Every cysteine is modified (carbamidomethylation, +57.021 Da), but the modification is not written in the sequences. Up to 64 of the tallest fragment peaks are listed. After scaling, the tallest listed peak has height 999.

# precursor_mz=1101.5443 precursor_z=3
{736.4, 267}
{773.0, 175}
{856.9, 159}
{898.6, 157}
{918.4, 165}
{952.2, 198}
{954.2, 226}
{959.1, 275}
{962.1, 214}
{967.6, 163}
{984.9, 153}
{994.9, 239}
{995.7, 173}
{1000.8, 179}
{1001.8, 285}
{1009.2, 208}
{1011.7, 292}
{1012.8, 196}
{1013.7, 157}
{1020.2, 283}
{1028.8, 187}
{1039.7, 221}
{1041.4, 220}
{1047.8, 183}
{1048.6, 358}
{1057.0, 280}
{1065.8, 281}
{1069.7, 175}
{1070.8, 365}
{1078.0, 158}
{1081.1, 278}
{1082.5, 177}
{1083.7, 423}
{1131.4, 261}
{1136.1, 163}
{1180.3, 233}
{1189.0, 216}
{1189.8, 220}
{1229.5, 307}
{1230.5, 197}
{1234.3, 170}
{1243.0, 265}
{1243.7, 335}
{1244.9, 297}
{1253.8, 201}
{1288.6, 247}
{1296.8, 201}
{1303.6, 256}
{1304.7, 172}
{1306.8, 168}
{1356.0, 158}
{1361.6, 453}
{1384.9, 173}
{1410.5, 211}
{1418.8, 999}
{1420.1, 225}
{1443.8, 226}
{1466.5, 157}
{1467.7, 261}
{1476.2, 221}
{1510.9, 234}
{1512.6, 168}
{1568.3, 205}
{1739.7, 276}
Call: APNAIDDTQDTTASFPLTTLFALEETIHNR, 0.99
Modified residues: none
Formula: C144H224N38O51
Monoisotopic mass: 3301.6103 Da
Precursor error: +0.2 ppm
Explained intensity: 30%
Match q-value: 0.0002
Protein: Phosphoribosyl-AMP cyclohydrolase domain-containing protein (KP509_18G030500, A0A8T2SNE9)
Position in protein: 215-244
Residues whose order the peaks leave open: A1-P2, A4-I5, D7-D10, A13-L17, T19-L20, E24-R30
Peak assignments:
m/z 898.6: y7
m/z 1011.7: y8
m/z 1082.5: y9
m/z 1229.5: y10
m/z 1443.8: y12
m/z 773.0: y13(2+)
m/z 1081.1: y19(2+)
m/z 1361.6: y24(2+)
m/z 1418.8: y25(2+)
m/z 1510.9: y27(2+)
m/z 1568.3: y28(2+)
m/z 1041.4: b10
m/z 1243.7: b12
m/z 1028.8: b20-H2O(2+)
m/z 1012.8: y8 13C
m/z 1230.5: y10 13C

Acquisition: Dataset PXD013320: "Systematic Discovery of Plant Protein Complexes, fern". The sample derives from Ceratopteris richardii. Sample details: run type: fraction series; material: frond extract; extract: native extract, size exclusion chromatography. Digestion of the proteins employed trypsin. Instrument for these spectra: Orbitrap Fusion. Low-resolution MS/MS; allow 0.5 m/z on fragment masses.